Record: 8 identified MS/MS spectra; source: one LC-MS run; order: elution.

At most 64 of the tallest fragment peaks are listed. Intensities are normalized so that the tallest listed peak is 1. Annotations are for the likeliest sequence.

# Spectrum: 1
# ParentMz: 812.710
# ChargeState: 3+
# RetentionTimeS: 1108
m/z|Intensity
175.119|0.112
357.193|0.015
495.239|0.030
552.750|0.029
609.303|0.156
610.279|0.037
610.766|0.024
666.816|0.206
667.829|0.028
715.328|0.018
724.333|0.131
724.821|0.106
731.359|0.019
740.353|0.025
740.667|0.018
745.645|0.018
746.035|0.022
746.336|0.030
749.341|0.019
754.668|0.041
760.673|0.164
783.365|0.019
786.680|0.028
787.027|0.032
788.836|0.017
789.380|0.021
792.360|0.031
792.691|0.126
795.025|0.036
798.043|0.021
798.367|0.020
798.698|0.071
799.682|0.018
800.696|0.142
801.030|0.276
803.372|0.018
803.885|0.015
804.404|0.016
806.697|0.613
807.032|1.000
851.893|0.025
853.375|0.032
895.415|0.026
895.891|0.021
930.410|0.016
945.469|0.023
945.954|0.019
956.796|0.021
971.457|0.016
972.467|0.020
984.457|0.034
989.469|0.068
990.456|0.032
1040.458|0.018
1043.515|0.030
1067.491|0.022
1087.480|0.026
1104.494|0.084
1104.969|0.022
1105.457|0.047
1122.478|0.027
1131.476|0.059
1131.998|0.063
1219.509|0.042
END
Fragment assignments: y1 = 175.119, y8 = 989.469, y8++ = 495.239, y9 = 1104.494, y9++ = 552.750, y10 = 1219.509, y17++ = 1040.458, b3 = 357.193, b10++ = 609.303, b11++ = 666.816, b12++ = 724.333, b14++ = 853.375, y8-H2O = 971.457, y9-NH3 = 1087.480, b12-H2O++ = 715.328, b19-H2O++ = 1122.478, parent-H2O+++ = 806.697, parent-NH3+++ = 807.032, y8-H2O iso1 = 972.467
Candidates: {"AERIAYQRNDDDEEEAARER": "90%"}

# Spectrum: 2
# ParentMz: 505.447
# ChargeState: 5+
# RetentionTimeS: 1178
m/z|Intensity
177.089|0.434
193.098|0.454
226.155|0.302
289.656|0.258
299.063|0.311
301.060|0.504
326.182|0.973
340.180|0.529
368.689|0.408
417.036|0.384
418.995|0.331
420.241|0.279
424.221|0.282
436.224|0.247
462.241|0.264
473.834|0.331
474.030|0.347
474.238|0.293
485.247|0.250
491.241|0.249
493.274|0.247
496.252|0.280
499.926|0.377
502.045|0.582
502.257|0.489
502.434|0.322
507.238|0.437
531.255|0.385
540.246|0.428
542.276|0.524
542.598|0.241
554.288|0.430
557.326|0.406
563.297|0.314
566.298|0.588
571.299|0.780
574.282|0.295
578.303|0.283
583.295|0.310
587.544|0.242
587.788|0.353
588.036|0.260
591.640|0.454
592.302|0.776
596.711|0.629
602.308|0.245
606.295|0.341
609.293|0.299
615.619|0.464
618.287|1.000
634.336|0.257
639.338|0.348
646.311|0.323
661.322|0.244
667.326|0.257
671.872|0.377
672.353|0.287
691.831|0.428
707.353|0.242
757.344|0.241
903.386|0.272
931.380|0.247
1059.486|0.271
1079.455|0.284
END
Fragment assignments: y2 = 177.089, y6 = 707.353, y9++ = 540.246, y11++ = 618.287, y12++ = 691.831, y17+++ = 615.619, y18+++ = 661.322, y22^5 = 473.834, b7++ = 340.180, b8++ = 368.689, b11++ = 507.238, b12++ = 571.299, b18+++ = 606.295, y11-H2O++ = 609.293, parent-NH3^5 = 502.045, int PKASHG = 578.303
Candidates: {"TGPKASHGYGGKFGVEQDRMDKSA": "90%"}

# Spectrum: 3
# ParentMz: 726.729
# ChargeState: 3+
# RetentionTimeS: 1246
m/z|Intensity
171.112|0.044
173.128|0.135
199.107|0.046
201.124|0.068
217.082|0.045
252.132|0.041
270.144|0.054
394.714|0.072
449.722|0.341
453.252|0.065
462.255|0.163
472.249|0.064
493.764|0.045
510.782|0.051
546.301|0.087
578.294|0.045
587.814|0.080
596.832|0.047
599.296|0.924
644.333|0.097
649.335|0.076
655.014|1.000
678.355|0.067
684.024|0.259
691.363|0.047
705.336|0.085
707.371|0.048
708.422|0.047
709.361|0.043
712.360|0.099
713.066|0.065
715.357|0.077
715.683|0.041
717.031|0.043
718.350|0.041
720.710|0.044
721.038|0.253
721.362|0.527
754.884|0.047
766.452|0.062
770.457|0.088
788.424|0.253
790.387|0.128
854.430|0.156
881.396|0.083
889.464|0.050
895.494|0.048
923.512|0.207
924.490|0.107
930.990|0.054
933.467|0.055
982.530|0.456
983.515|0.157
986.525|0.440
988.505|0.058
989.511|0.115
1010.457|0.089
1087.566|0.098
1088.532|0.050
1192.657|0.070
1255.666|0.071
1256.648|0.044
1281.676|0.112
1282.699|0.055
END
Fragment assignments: y5 = 578.294, y6 = 691.363, y7 = 788.424, y7++ = 394.714, y8 = 889.464, y9 = 986.525, y9++ = 493.764, y10 = 1087.566, y12 = 1255.666, y18++ = 989.511, b2 = 201.124, b6 = 708.422, b8 = 923.512, b8++ = 462.255, b9++ = 510.782, b10++ = 546.301, b11 = 1192.657, b11++ = 596.832, y17-NH3++ = 924.490, b8-H2O++ = 453.252, b11-H2O++ = 587.814, a2 = 173.128, parent-H2O+++ = 720.710, parent-NH3+++ = 721.038, int PAT-H2O = 252.132, int PAT = 270.144
Candidates: {"TVLTRHSQPATPTPLQSRTS": "99%"}

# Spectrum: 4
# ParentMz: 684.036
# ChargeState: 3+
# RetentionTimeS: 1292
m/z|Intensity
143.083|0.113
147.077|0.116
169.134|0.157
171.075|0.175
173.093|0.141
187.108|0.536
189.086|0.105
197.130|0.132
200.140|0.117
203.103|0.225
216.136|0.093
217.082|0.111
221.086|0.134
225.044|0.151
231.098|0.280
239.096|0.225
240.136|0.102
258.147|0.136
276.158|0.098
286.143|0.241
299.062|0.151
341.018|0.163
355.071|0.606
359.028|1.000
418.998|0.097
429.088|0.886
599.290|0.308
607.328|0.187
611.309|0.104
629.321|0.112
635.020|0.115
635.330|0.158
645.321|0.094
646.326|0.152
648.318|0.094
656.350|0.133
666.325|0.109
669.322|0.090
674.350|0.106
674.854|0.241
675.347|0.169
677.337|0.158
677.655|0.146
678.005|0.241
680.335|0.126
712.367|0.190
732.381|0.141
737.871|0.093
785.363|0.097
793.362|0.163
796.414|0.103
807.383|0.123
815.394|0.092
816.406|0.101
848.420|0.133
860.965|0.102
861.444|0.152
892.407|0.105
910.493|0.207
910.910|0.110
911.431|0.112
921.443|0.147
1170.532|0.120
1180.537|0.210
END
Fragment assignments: y2 = 276.158, y3++ = 203.103, y7 = 793.362, y8 = 921.443, y15++ = 860.965, y16++ = 910.493, b2 = 231.098, y2-H2O = 258.147
Candidates: {"TEVEKIKTTVKESATEEK": "90%"}

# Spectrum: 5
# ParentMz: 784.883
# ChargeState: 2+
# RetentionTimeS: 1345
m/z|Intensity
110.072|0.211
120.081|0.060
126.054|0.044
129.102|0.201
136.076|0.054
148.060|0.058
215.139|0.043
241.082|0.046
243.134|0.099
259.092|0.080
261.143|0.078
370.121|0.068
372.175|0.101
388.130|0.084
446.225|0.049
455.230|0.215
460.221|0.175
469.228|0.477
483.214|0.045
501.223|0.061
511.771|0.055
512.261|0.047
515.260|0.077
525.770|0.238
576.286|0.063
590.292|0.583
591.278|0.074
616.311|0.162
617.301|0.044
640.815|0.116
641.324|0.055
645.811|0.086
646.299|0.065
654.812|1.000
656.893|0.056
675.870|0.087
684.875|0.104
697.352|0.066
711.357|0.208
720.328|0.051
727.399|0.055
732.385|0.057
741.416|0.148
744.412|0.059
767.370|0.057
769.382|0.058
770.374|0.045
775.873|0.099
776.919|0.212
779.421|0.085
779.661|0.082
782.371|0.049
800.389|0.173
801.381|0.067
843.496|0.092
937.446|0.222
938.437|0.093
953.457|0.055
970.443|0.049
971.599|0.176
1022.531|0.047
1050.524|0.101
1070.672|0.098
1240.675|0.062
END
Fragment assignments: y1 = 148.060, y2 = 261.143, y6 = 769.382, y8 = 953.457, b4 = 515.260, b5 = 616.311, b7 = 800.389, b8 = 937.446, b8++ = 469.228, b9 = 1050.524, b9++ = 525.770, b10++ = 590.292, b11++ = 654.812, b12++ = 711.357, y2-H2O = 243.134, y3-H2O = 372.175, y4-H2O = 501.223, b7-H2O = 782.371, b8-H2O++ = 460.221, b11-H2O++ = 645.811, b11-NH3++ = 646.299, a9 = 1022.531, parent-H2O++ = 775.873, int EE-H2O = 241.082, int EE = 259.092, immonium H = 110.072
Candidates: {"RTQETPSHLEELE": "99%"}

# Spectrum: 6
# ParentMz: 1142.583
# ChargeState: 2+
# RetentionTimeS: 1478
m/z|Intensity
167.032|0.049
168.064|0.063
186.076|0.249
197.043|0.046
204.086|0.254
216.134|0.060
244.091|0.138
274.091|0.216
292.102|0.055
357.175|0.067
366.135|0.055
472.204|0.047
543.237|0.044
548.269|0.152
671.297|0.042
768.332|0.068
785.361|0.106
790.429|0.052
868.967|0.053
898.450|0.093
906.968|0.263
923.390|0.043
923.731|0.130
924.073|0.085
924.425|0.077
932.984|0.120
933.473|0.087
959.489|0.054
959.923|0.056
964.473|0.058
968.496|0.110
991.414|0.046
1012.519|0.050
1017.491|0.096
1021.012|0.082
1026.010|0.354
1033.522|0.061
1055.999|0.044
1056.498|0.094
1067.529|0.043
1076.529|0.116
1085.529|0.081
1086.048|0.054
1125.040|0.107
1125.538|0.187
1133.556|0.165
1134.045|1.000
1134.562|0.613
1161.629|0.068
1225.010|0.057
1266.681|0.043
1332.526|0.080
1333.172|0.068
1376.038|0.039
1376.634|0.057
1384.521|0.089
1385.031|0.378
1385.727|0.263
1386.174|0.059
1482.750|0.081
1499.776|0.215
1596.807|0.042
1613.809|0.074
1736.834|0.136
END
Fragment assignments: y5 = 548.269, y9 = 1033.522, y10 = 1161.629, y16++ = 906.968, b2 = 244.091, b3 = 357.175, b4 = 472.204, b5 = 543.237, b6 = 671.297, b15++ = 868.967, b16++ = 932.984, b18++ = 1026.010, y12-NH3 = 1385.727, y14-NH3 = 1596.807, y18-NH3++ = 1012.519, b19-H2O++ = 1067.529, parent-H2O++ = 1133.556, parent-NH3++ = 1134.045
Candidates: {"NEIDAQNPQIKRITDKADTN": "99%"}

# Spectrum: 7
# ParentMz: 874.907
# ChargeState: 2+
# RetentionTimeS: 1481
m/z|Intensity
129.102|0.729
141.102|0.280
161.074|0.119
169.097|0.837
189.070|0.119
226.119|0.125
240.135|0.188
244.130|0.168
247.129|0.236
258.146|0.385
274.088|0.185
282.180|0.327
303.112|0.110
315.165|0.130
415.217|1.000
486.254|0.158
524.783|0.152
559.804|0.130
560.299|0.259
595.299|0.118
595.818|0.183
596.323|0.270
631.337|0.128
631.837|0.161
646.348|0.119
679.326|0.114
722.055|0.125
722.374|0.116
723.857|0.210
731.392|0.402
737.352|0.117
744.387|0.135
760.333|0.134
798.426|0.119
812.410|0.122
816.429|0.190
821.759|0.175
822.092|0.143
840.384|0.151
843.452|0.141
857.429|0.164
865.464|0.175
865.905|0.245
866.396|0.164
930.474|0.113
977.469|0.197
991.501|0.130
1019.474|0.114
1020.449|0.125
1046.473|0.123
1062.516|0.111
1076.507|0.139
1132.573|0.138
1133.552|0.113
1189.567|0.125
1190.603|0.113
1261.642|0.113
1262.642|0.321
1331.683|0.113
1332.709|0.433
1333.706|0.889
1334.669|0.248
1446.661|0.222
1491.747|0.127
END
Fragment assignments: y3 = 258.146, y4 = 315.165, y9 = 840.384, y11 = 1076.507, y15++ = 723.857, b2 = 189.070, b3 = 303.112, b10 = 1046.473, y3-H2O = 240.135, a2 = 161.074, parent-H2O++ = 865.905, parent-NH3++ = 866.396
Candidates: {"GMNPSSVVHHVSDSGPAA": "90%"}

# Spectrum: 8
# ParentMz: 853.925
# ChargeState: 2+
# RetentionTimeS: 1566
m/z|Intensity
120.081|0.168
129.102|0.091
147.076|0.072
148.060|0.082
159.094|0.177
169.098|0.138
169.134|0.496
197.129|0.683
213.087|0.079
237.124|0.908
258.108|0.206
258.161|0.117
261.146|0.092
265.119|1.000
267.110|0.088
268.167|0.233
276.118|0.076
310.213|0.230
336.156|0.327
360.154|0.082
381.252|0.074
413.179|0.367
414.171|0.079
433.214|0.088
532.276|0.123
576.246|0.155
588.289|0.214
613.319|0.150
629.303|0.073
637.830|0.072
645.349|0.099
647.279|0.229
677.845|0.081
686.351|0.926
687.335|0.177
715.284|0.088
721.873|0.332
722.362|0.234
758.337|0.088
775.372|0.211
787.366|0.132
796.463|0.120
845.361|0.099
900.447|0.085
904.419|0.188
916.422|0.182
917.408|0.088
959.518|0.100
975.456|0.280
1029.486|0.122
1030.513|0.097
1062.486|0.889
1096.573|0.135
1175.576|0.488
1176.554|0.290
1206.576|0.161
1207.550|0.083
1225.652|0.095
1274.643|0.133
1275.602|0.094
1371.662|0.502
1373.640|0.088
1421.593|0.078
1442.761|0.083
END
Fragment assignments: y1 = 147.076, y2 = 276.118, y3 = 413.179, y4 = 576.246, y5 = 647.279, y6 = 775.372, y7 = 904.419, y8 = 975.456, y9 = 1062.486, y10 = 1175.576, y10++ = 588.289, y11 = 1274.643, y11++ = 637.830, y12++ = 686.351, y13++ = 721.873, b2 = 265.119, b3 = 336.156, b4 = 433.214, b5 = 532.276, y2-H2O = 258.108, y6-NH3 = 758.337, y11-NH3++ = 629.303, y12-NH3++ = 677.845, a2 = 237.124, int AP = 169.098, int PV-CO = 169.134, int PV = 197.129, int HE = 267.110, int APV = 268.167, int PVI = 310.213, int APVI = 381.252
Candidates: {"TYAPVISAEKAYHEQ": "99%"}

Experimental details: The sample was obtained from Homo sapiens. Healthy donors gave serum before a meal and 3, 5, 7 and 9 h after a meal to follow how microbiota-derived (non-human) peptides in the bloodstream change over time after food intake. Serum peptidomes were searched against a combined human and human-microbiota protein database. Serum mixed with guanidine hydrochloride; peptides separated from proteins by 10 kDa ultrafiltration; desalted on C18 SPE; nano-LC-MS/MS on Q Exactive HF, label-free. Sample details: material: blood serum; clinical group: healthy; extract: endogenous peptides (below 10 kDa ultrafiltrate, C18 desalted). Keep in mind that nobody digested this sample with a protease before measuring it. Acquisition was done on Q Exactive HF.